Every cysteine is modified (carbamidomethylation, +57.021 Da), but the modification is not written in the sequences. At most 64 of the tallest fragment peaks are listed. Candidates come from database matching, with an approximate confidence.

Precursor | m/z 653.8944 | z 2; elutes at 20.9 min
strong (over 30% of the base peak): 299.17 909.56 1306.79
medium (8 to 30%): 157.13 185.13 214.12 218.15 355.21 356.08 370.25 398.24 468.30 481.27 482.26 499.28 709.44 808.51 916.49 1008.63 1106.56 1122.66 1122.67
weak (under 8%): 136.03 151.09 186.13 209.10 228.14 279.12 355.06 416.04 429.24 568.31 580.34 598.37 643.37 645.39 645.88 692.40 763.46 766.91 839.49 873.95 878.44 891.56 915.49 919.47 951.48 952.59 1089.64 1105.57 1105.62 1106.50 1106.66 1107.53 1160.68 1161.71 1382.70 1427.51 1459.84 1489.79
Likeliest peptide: ALNVTVQLLHAK (confidence 99%)
Molecular formula: C59H103N17O16 | Calculated monoisotopic mass: 1305.7769 Da | Precursor error: -2.0 ppm | Backbone bonds with an ion: 9 of 11 | Residues the ladder does not order: A1-L2, Q7-L8
Ion assignments: a2+ = 157.13, b2+ = 185.13, y2+ = 218.15, b3+ = 299.17, y3+ = 355.21, a4+ = 370.25, b4+ = 398.24, y4+ = 468.30, b5-H2O+ = 481.27, b5-NH3+ = 482.26, b6-H2O+ = 580.34, parent-NH3++ = 645.39, y6-NH3+ = 692.40, y6+ = 709.44, y7+ = 808.51, b8+ = 839.49, y8-H2O+ = 891.56, y8+ = 909.56, b9+ = 952.59, y9+ = 1008.63, b10+ = 1089.64, y10-NH3+ = 1105.62, y10+ = 1122.67, b11+ = 1160.68, parent+ = 1306.79

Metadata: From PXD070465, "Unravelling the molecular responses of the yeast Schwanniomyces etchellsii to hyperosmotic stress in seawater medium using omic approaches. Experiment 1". The sample: organism: Schwanniomyces etchellsii; strain: CECT 11406; material: yeast cells. enzyme=trypsin. Instrument = TripleTOF 6600+.